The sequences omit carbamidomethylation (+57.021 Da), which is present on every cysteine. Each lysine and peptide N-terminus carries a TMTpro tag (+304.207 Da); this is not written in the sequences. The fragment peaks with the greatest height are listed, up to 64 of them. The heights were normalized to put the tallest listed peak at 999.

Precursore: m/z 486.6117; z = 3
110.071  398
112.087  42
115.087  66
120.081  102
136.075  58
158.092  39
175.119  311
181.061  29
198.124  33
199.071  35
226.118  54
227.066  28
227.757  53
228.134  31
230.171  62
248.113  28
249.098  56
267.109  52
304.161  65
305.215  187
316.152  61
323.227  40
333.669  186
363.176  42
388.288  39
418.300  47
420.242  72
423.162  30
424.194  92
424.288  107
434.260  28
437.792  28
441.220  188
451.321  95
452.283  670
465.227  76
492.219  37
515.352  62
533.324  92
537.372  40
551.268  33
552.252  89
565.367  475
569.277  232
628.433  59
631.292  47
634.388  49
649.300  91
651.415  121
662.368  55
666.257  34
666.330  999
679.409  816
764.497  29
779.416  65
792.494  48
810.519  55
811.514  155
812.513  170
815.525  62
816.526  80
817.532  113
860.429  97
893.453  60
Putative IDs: {"FLNLPQHER": "99%"}
Modified residues: only the fixed ones | Calculated monoisotopic mass: 1456.8111 Da | Precursor mass error: +1.5 ppm | Matched intensity: 74% | Backbone bonds with an ion: 8 of 8 | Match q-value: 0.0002 | Residues whose order the peaks leave open: none
Interpreted peaks: 110.071: imm H | 112.087: imm R-NH3 | 120.081: imm F | 158.092: y1-NH3 | 175.119: y1 | 198.124: internal PQ-CO | 226.118: internal PQ | 228.134: internal LN | 249.098: internal HE-H2O | 267.109: internal HE | 304.161: y2 | 305.215: whole tag | 333.669: y5++ | 363.176: internal PQH | 424.194: y3-NH3 | 424.288: a1 | 441.220: y3 | 452.283: b1 | 492.219: internal PQHE | 537.372: a2 | 551.268: y4-H2O | 552.252: y4-NH3 | 565.367: b2 | 569.277: y4 | 649.300: y5-NH3 | 651.415: a3 | 666.330: y5 | 679.409: b3 | 764.497: a4 | 779.416: y6 | 792.494: b4 | 893.453: y7

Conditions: Source species: Homo sapiens. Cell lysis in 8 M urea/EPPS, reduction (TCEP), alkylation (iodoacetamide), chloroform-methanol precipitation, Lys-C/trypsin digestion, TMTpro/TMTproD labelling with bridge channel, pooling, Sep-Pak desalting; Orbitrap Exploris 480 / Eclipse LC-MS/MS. Conditions of this sample: material: cells. Digestion protease: trypsin. These are HCD spectra.